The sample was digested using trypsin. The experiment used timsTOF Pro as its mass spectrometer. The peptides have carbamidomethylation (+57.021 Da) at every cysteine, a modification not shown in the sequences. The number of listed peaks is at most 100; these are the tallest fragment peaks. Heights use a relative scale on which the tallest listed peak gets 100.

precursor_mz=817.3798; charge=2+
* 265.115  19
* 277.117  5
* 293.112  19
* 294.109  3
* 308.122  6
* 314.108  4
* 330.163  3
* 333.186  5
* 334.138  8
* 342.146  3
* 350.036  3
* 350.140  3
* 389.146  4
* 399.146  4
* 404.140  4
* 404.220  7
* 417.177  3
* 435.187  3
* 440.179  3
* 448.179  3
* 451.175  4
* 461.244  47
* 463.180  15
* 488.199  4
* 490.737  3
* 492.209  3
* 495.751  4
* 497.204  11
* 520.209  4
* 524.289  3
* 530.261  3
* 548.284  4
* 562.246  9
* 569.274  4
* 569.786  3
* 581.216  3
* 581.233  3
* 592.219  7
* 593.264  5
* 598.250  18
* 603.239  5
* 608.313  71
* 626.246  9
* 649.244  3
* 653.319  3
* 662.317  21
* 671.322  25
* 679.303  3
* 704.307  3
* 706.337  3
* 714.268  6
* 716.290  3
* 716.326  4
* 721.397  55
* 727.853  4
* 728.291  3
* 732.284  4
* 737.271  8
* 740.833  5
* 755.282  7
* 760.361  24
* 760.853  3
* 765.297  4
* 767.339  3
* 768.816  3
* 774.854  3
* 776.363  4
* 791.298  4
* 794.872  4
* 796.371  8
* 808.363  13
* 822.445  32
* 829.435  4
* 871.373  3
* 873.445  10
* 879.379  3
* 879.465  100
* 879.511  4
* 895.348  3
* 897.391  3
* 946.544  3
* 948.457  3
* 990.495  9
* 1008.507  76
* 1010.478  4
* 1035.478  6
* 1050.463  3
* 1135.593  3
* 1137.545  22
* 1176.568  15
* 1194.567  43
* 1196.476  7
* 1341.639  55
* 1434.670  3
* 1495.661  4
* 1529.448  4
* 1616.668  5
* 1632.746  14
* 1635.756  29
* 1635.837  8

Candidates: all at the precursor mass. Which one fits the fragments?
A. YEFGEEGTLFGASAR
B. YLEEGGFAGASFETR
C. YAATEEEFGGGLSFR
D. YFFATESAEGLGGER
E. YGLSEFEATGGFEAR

YEFGEEGTLFGASAR, listed as A. Matched b and y ions stand at 18 for A, 1 for B, 0 for C, 2 for D and 1 for E.

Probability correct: 0.99
Annotated peaks: 333.186 (y3+), 404.220 (y4+), 461.244 (y5+), 608.313 (y6+), 721.397 (y7+), 822.445 (y8+), 879.465 (y9+), 1008.507 (y10+), 1137.545 (y11+), 569.274 (y11++), 1194.567 (y12+), 1341.639 (y13+), 671.322 (y13++), 293.112 (b2+), 440.179 (b3+), 497.204 (b4+), 626.246 (b5+), 755.282 (b6+), 990.495 (y10-H2O+), 495.751 (y10-H2O++), 1176.568 (y12-H2O+), 662.317 (y13-H2O++), 737.271 (b6-H2O+), 895.348 (b8-H2O+), 265.115 (a2+), 598.250 (a5+), 808.363 (precursor-H2O++), 277.117 (int EF), 334.138 (int EFG), 463.180 (int EFGE)